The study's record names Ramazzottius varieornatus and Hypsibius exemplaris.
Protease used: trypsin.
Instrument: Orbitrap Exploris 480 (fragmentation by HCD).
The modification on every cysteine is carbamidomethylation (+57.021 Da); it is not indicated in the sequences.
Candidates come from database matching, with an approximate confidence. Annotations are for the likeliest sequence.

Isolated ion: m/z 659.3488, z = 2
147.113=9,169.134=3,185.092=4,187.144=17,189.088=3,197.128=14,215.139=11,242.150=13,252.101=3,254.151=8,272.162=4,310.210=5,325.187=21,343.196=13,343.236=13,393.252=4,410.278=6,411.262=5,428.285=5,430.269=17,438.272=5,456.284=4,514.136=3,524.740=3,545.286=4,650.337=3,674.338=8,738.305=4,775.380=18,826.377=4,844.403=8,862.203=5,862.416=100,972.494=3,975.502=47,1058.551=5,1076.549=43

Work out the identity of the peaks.
862.416 (y8), 975.502 (y9), 1076.549 (y10), 325.187 (b4-18), 775.380 (y7), 430.269 (y4), 187.144 (internal LT-28), 197.128 (internal PV), 343.236 (y3), 343.196 (b4), 242.150 (b3), 215.139 (internal LT), 147.113 (y1), 844.403 (y8-18), 254.151 (internal GLT-18), 674.338 (y6), 438.272 (b5-18), 428.285 (a5), 1058.551 (y10-18), 272.162 (internal GLT), 185.092 (internal SP), 456.284 (b5), 545.286 (y5), 650.337 (prec-18^2), 189.088 (internal ST), 169.134 (internal PV-28)

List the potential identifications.
1. AGLTLSTEDSPVK 99%

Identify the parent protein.
Eukaryotic translation initiation factor 2 subunit 1 (RvY_10668-1, A0A1D1VDK2, Ramazzottius varieornatus), residues 212 to 224.

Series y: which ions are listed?
y1, y3, y4, y5, y6, y7, y8, y9 and y10.

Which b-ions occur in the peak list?
b3, b4 and b5.

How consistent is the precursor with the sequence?
The computed m/z is 659.3485; the error is therefore +0.5 ppm.